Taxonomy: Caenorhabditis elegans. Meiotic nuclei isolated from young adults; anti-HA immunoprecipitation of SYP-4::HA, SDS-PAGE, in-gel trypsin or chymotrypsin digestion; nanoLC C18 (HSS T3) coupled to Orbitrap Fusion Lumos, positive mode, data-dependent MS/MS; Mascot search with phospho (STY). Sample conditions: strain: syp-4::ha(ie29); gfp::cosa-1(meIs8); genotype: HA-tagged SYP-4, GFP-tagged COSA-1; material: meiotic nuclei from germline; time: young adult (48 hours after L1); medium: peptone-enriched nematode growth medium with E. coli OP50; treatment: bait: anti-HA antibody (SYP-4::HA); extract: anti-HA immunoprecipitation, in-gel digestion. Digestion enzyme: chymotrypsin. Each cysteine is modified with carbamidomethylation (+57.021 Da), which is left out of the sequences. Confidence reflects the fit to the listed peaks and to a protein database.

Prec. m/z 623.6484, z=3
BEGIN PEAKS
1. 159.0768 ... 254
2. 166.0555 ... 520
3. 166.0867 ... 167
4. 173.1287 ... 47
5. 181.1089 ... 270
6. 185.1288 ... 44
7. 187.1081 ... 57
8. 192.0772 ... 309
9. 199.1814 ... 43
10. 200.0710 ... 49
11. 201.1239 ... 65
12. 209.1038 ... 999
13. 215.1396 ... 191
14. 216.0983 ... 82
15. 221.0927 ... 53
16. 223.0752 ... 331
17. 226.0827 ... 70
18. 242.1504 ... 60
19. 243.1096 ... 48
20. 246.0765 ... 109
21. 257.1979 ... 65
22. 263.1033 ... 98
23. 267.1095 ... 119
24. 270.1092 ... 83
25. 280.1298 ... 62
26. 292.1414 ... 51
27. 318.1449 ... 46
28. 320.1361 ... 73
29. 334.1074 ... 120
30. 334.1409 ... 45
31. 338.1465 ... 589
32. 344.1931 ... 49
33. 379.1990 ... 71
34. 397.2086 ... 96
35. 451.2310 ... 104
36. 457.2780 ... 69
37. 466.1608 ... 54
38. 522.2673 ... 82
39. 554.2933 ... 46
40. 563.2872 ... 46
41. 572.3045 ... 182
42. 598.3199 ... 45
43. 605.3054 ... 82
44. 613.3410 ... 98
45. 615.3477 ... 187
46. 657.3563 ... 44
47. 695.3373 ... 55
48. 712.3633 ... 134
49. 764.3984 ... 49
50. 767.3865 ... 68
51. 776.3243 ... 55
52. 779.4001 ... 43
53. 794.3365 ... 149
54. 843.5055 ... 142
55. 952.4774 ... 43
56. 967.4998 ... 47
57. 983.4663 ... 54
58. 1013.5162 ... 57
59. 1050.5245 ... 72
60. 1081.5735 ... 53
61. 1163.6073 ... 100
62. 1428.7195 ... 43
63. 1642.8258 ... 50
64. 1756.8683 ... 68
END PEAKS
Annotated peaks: 166.0867 = y1 +F; 280.1298 = y2 +N; 209.1038 = b2 +AH; 338.1465 = b3 +E; 451.2310 = b4 +I; 522.2673 = b5 +A; 779.4001 = b8 +TVG; 1013.5162 = b10 +PH; 263.1033 = y2-NH3; 1642.8258 = y15-H2O; 320.1361 = b3-H2O; 605.3054 = b6-H2O; 181.1089 = a2; 292.1414 = GPH internal
Sequences that fit:
#1 AHEIATVGPHFKEATNF, probability 99%
PTMs: none
Molecular formula: C85H125N23O25
Precursor error: +0.9 ppm
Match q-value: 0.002
Species: Caenorhabditis elegans
Observed mass: 1867.923 Da
Order not shown by the fragments: A1-H2, T6-G8, P9-H10, F11-T15